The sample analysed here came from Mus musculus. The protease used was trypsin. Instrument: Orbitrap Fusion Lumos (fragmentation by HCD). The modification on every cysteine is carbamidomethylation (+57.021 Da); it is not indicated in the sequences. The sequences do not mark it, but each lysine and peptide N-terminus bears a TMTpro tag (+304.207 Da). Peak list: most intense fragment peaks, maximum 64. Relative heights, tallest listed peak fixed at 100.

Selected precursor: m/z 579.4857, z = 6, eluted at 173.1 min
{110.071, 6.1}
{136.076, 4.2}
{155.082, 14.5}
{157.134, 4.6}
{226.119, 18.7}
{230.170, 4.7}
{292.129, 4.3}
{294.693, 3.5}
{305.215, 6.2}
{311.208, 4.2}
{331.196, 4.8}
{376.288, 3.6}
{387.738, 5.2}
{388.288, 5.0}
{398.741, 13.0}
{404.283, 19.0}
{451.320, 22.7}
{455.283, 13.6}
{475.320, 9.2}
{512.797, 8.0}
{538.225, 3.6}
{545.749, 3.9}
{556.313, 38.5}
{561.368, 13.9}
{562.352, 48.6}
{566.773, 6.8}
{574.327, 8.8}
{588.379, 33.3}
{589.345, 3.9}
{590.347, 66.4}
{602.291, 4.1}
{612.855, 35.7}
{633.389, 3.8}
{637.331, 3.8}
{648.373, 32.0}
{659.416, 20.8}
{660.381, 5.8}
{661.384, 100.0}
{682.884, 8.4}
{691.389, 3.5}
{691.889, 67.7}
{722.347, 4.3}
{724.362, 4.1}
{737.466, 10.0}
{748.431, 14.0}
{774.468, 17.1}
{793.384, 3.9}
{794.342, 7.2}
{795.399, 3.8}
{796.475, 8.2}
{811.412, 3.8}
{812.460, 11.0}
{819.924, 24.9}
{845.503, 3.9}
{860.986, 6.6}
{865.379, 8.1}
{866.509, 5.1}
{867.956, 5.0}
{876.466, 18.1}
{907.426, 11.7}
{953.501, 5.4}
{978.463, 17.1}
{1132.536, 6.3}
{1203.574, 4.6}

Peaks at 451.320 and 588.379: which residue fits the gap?
The observed gap, 137.059, agrees with the residue mass of histidine (H), 137.059.

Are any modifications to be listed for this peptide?
No modification to report.

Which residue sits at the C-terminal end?
Lysine, written K.

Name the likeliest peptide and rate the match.
- VADALANAAGHLDDLPGALSALSDLHAHK, 0.99

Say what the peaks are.
b4: 661.384
y10^2: 691.889
b3: 590.347
a3: 562.352
y7^2: 556.313
y8^2: 612.855
y2: 588.379
y9^2: 648.373
b14^2: 819.924
y1: 451.320
y3: 659.416
b1: 404.283
internal PGA: 226.119
b15^2: 876.466
b5: 774.468
internal PG: 155.082
y11^2: 748.431
y5^2: 455.283
y4^2: 398.741
y13^2: 812.460
b2: 475.320
y14^3: 574.327
y10-H2O^2: 682.884
y4: 796.475
y6^2: 512.797
y14^2: 860.986
cleaved tag: 305.215
imm. H: 110.071
b17^2: 953.501
b15-NH3^2: 867.956
b6: 845.503
a4: 633.389
b14-NH3^2: 811.412
a1: 376.288
y2^2: 294.693

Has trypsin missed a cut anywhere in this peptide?
The peptide contains none.

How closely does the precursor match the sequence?
Calc. m/z 579.4867, error -1.8 ppm.

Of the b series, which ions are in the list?
b1, b2, b3, b4, b5, b6, b14, b15 and b17.